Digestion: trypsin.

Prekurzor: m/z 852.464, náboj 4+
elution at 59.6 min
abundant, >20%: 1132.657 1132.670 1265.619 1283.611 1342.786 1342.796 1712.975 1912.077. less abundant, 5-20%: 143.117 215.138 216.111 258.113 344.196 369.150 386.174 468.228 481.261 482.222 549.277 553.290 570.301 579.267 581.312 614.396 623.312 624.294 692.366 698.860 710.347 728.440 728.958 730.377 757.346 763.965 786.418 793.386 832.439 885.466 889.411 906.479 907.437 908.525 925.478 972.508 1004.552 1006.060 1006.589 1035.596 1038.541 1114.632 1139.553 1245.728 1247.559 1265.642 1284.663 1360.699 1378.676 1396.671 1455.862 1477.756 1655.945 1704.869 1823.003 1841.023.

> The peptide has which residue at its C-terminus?
Lysine (K).

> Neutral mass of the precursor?
Evaluating 4 × (m/z − 1.00728) gives 3405.827 Da.

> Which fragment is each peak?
[(614.40, "y6"), (1035.60, "y10"), (1132.66, "y11"), (1245.73, "y12"), (1342.80, "y13"), (1455.86, "y14"), (728.44, "y14++"), (763.97, "y15++"), (1655.95, "y16"), (1712.98, "y17"), (1841.02, "y18"), (1912.08, "y19"), (1006.06, "y20++"), (215.14, "b2"), (623.31, "b5"), (710.35, "b6"), (1038.54, "b9"), (1139.55, "b10"), (1283.61, "b12"), (1114.63, "y11-H2O"), (1823.00, "y18-H2O"), (344.20, "b3-H2O"), (793.39, "b7-H2O"), (906.48, "b8-H2O"), (907.44, "b8-NH3"), (1265.62, "b12-H2O"), (1378.68, "b13-H2O"), (1477.76, "b14-H2O")]

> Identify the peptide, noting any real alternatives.
LTFFNSTLNTSGLVAQGEALPIPGAHRPGLVTK (prob. 99%)

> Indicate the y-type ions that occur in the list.
y6, y10, y11, y12, y13, y14, y15, y16, y17, y18, y19 and y20.

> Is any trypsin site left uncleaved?
Zero missed sites.

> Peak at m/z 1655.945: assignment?
m/z: 1655.945 | Ion: y16 | Description: the last 16 residues (EALPIPGAHRPGLVTK), charge 1+

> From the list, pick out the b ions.
b2, b5, b6, b9, b10 and b12.